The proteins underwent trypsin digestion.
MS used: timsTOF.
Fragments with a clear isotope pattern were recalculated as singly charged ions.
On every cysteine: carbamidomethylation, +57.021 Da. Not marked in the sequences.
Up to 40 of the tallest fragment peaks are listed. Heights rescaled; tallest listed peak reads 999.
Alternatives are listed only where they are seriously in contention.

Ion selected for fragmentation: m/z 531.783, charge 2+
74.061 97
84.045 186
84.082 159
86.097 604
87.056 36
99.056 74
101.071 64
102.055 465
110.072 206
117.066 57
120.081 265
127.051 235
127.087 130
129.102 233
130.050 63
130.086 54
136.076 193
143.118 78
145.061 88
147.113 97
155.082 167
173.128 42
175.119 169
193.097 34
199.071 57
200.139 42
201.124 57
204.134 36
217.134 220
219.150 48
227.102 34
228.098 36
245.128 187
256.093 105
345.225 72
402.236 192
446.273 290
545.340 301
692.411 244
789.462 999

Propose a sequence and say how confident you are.
GSEPFVTGIR
Assignment confidence: very strong, 99%

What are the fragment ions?
74.06,imm(T)
84.05,imm(E-18)
86.10,imm(L/I)
102.06,imm(E)
117.07,a2
120.08,imm(F)
127.05,b2-18
145.06,b2
173.13,int(VT-28)
175.12,y1
201.12,int(VT)
217.13,int(PF-28)
227.10,int(EP)
245.13,int(PF)
256.09,b3-18
345.23,y3
446.27,y4
545.34,y5
692.41,y6
789.46,y7

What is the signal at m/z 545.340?
The peak at m/z 545.340 is y5: the last 5 residues (VTGIR), charge 1+.

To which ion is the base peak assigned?
Ion: y7. m/z: 789.462. Corresponds to the last 7 residues (PFVTGIR), charge 1+.